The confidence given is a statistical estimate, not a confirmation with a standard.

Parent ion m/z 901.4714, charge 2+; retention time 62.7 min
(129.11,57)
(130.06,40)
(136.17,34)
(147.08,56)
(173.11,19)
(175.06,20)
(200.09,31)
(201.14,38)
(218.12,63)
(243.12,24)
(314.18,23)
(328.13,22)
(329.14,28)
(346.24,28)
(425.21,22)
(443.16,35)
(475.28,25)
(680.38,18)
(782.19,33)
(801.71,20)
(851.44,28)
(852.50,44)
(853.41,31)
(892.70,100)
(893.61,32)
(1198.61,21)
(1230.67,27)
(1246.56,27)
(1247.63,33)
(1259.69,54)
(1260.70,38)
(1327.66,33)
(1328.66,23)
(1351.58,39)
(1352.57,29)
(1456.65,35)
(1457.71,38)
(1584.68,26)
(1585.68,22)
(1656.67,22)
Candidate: Q[Deamidated]ALELPRELFEEQAK
Match probability: 0.98
Other possibilities: -
Mods: deamidation on Q1
Elemental formula: C80H128N20O27
Explained intensity: 60%
Bond coverage: 9 of 14
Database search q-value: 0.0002
Precursor neutral mass: 1800.928 Da
Order taken from the database: Q1-A2, P6-F10
Assigned peaks:
147.08 → y1
218.12 → y2
346.24 → y3
475.28 → y4
1246.56 → y10
680.38 → y11^2+
801.71 → y13^2+
201.14 → b2
314.18 → b3
443.16 → b4
1198.61 → b10
1327.66 → b11
1456.65 → b12
1584.68 → b13
129.11 → y1-H2O
200.09 → y2-H2O
328.13 → y3-H2O
329.14 → y3-NH3
425.21 → b4-H2O
173.11 → a2
892.70 → parent-H2O^2+
1328.66 → b11 isotope
1457.71 → b12 isotope
1585.68 → b13 isotope

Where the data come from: Digest: trypsin. Instrument: Orbitrap Fusion, HCD. Fragment tolerance: 0.5 m/z.